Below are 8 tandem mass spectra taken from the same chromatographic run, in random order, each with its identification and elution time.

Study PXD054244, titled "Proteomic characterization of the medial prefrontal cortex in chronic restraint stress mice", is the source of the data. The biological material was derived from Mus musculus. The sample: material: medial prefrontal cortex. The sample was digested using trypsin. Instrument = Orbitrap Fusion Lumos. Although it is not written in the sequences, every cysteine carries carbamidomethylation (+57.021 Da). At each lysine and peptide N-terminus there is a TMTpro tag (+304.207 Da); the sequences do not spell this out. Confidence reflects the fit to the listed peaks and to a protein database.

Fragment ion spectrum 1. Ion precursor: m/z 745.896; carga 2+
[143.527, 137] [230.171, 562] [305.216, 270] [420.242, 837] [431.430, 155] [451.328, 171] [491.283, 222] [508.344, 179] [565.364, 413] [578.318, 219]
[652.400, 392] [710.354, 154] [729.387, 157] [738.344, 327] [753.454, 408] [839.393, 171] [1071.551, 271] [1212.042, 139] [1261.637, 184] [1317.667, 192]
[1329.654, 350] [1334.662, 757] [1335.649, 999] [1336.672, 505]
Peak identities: 305.216 is tag ion; 420.242 is b1; 451.328 is y1; 491.283 is b2; 508.344 is y2; 565.364 is y3; 578.318 is b3; 652.400 is y4; 710.354 is a4; 738.344 is b4; 753.454 is y5; 839.393 is b5; 1071.551 is y8
First choice: DASCTSGGK
Estimated probability: 99%
Retention time: 20.5 min

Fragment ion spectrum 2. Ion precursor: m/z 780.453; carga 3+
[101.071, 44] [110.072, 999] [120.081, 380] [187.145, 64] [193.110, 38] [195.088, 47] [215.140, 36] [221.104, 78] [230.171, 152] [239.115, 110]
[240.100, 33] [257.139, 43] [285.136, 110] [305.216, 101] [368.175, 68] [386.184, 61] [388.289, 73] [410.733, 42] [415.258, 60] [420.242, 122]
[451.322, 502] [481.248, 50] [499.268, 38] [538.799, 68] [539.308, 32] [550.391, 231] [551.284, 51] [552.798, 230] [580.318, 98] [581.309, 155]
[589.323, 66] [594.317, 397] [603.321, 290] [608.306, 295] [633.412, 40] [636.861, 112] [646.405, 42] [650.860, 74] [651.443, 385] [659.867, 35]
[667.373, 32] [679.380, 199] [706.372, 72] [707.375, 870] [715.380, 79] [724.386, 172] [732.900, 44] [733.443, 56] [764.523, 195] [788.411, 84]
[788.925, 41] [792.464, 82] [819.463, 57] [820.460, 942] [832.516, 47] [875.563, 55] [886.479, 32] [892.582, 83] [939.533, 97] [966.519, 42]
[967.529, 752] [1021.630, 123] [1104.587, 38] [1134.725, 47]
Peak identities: 101.071 is immonium Q; 110.072 is immonium H; 120.081 is immonium F; 187.145 is internal TI-CO; 215.140 is internal TI; 221.104 is internal HT-H2O; 239.115 is internal HT; 257.139 is internal FH-CO; 285.136 is internal FH; 305.216 is tag ion; 368.175 is internal FHT-H2O; 386.184 is internal FHT; 420.242 is b1; 451.322 is y1; 499.268 is internal IFHT; 550.391 is y2; 551.284 is b2; 552.798 is b7++; 594.317 is b8-H2O++; 603.321 is b8++; 608.306 is b3; 650.860 is b9-H2O++; 651.443 is y3; 659.867 is b9++; 679.380 is a4; 707.375 is b4; 715.380 is b10-H2O++; 724.386 is b10++; 764.523 is y4; 788.411 is b11++; 792.464 is a5; 820.460 is b5; 875.563 is y5-NH3; 886.479 is b13-H2O++; 892.582 is y5; 939.533 is a6; 967.529 is b6; 1021.630 is y6; 1104.587 is b7
First choice: DMGVIFHTIEQLTVK
Estimated probability: 99%
Retention time: 59.0 min

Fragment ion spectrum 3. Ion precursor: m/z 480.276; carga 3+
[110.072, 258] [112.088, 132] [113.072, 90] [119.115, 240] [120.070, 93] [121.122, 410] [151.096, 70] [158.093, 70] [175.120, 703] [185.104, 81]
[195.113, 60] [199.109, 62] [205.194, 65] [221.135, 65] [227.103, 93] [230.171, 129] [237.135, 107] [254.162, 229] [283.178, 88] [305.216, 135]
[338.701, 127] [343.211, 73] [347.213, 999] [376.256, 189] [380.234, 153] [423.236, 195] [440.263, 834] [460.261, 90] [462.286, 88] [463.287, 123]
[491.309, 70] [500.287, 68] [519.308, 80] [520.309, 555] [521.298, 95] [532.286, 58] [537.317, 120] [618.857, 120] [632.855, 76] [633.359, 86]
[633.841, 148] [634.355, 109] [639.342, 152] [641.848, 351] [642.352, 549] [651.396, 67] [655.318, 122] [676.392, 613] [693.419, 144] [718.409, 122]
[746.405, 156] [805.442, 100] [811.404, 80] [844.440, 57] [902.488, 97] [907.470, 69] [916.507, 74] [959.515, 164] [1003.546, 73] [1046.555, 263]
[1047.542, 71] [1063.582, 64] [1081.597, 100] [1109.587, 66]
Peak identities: 112.088 is immonium R-NH3; 158.093 is y1-NH3; 175.120 is y1; 195.113 is internal PP; 199.109 is internal PE-CO; 227.103 is internal PE; 254.162 is internal PR; 305.216 is tag ion; 338.701 is y6-NH3++; 343.211 is y3; 347.213 is y6++; 376.256 is b1; 423.236 is y4-NH3; 440.263 is y4; 460.261 is y8++; 463.287 is b2; 500.287 is b7++; 519.308 is internal PRPPA; 520.309 is b3; 532.286 is y10++; 632.855 is b10++; 633.359 is b10++ 13C; 676.392 is y6-NH3; 693.419 is y6; 718.409 is a5; 746.405 is b5; 805.442 is y7-NH3; 902.488 is y8-NH3; 959.515 is y9-NH3; 1046.555 is y10-NH3; 1063.582 is y10
First choice: ASGPEPRPPAR
Estimated probability: 99%
Retention time: 19.4 min

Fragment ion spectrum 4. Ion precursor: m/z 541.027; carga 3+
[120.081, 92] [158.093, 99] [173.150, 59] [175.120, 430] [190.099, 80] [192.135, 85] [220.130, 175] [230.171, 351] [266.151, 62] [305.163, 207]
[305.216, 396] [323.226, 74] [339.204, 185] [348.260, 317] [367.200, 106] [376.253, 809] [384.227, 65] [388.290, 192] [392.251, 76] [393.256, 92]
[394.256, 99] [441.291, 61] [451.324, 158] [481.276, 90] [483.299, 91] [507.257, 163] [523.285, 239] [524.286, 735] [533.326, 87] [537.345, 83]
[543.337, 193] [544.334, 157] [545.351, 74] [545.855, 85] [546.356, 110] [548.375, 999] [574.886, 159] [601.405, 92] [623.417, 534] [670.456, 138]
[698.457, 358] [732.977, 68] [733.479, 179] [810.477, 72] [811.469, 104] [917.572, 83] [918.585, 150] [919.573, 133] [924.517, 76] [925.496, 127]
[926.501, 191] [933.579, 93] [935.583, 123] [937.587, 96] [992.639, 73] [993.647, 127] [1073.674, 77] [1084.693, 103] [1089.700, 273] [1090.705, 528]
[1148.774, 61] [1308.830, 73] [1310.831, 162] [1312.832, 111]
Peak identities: 266.151 is internal PPA; 305.216 is tag ion; 348.260 is a1; 376.253 is b1; 451.324 is y1; 537.345 is b5++; 548.375 is y2; 574.886 is y5++; 601.405 is internal PAK; 623.417 is y6++; 698.457 is internal PPAK; 1148.774 is y5
First choice: APPAKPK
Estimated probability: 98%
Retention time: 22.1 min

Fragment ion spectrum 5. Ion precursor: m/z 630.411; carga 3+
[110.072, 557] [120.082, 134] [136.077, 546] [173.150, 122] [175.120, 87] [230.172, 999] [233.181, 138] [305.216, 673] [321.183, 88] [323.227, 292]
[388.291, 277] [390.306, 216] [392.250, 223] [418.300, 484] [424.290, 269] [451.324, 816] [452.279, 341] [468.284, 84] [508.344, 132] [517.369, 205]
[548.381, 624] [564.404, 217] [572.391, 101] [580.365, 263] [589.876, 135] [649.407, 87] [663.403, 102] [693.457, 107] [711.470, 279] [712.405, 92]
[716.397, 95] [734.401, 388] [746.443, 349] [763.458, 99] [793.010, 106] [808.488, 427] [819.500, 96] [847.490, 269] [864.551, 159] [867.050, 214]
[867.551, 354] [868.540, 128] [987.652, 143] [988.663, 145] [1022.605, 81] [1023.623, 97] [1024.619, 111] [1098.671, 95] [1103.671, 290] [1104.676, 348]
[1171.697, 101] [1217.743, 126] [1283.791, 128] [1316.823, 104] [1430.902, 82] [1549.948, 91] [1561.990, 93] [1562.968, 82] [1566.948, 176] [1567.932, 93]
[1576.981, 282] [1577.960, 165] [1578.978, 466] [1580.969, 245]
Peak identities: 120.082 is immonium F; 305.216 is tag ion; 390.306 is a1; 418.300 is b1; 451.324 is y1; 517.369 is b2; 564.404 is y2; 572.391 is y4++; 589.876 is b5++; 663.403 is b6++; 711.470 is y3; 746.443 is b4; 808.488 is internal DKFI
First choice: LVNDKFIK
Estimated probability: 99%
Retention time: 37.7 min

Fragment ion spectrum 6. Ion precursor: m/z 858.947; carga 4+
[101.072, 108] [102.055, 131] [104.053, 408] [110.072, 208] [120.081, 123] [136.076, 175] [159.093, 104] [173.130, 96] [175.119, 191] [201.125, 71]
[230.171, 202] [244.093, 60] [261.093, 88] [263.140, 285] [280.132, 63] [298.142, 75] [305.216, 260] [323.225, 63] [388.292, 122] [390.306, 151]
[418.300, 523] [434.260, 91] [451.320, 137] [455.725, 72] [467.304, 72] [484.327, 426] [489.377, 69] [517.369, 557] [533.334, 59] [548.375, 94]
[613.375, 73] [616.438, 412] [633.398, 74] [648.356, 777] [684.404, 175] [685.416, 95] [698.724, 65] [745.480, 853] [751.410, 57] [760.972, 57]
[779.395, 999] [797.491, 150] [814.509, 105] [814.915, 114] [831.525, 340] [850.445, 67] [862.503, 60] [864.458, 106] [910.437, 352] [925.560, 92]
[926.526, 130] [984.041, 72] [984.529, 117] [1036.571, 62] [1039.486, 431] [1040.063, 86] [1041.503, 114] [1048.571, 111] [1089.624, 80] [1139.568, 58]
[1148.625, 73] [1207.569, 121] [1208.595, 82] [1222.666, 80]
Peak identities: 101.072 is immonium Q; 102.055 is immonium E; 104.053 is immonium M; 136.076 is immonium Y; 173.130 is internal SL-CO; 175.119 is y1; 201.125 is internal SL; 244.093 is internal QD; 261.093 is internal ME; 280.132 is internal AEP-H2O; 298.142 is internal AEP; 305.216 is tag ion; 434.260 is b1; 467.304 is y4-NH3; 484.327 is y4; 533.334 is b2; 613.375 is y5; 648.356 is b3; 684.404 is y6; 760.972 is y10++; 779.395 is b4; 797.491 is y7; 910.437 is b5; 925.560 is y8; 926.526 is y13++; 984.041 is y14++; 1039.486 is b6; 1207.569 is b8-H2O
First choice: EVDMMEVSLQDESDKYQLAEPVIR
Estimated probability: 99%
Retention time: 51.4 min

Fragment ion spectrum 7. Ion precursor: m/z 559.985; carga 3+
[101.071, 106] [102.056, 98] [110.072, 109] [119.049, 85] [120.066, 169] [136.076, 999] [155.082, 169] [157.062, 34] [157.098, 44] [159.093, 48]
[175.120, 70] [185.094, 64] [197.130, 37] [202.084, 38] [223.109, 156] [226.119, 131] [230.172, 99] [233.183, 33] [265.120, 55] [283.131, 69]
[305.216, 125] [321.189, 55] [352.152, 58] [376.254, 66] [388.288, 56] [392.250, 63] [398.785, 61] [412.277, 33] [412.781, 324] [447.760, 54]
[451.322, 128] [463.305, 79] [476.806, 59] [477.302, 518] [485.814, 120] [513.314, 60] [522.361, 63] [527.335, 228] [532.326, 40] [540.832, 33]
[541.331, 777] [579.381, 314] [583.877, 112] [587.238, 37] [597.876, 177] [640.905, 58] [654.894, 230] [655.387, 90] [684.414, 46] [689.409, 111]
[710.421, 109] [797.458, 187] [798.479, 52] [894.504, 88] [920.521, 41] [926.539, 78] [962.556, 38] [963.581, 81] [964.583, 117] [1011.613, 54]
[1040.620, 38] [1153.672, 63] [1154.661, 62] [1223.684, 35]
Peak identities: 101.071 is immonium Q; 102.056 is y1-H2O; 120.066 is y1; 136.076 is immonium Y; 202.084 is internal NS; 265.120 is y2-H2O; 283.131 is y2; 305.216 is tag ion; 352.152 is y3-H2O; 392.250 is b1; 412.781 is b2++; 477.302 is b3++; 532.326 is b4-H2O++; 541.331 is b4++; 597.876 is b5++; 654.894 is b6++; 689.409 is b7-H2O++
First choice: SKEQLNSYT
Estimated probability: 99%
Retention time: 29.6 min

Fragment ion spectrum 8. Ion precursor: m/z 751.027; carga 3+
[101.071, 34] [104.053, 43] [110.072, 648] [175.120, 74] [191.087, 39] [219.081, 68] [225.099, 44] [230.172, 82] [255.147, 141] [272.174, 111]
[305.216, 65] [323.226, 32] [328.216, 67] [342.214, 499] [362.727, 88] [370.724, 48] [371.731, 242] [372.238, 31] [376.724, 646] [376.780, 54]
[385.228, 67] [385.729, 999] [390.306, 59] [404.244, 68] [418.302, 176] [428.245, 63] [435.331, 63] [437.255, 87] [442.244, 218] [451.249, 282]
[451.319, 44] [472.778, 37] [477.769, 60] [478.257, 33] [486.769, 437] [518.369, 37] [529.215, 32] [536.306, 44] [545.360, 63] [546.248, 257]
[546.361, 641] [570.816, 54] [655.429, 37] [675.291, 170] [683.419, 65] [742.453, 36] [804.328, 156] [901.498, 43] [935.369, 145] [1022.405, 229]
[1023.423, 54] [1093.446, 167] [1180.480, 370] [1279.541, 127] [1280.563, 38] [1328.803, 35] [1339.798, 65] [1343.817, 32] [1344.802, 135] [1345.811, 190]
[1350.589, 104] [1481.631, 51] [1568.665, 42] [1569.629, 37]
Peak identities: 101.071 is immonium Q; 104.053 is immonium M; 110.072 is immonium H; 175.120 is y1; 191.087 is internal SM-CO; 219.081 is internal SM; 225.099 is internal HS; 255.147 is y2-NH3; 272.174 is y2; 305.216 is tag ion; 342.214 is b3++; 376.724 is b4-H2O++; 385.729 is b4++; 390.306 is a1; 418.302 is b1; 442.244 is b5-H2O++; 451.249 is b5++; 477.769 is b6-H2O++; 478.257 is b6-NH3++; 486.769 is b6++; 518.369 is a2; 529.215 is y5-NH3; 536.306 is b7++; 546.248 is y5; 546.361 is b2; 570.816 is b8-H2O++; 655.429 is a3; 675.291 is y6; 683.419 is b3; 804.328 is y7; 901.498 is b5; 935.369 is y8; 1022.405 is y9; 1093.446 is y10; 1180.480 is y11; 1279.541 is y12; 1350.589 is y13; 1481.631 is y14; 1568.665 is y15
First choice: LQHSMAVSASMEEGGCPR
Estimated probability: 99%
Retention time: 28.9 min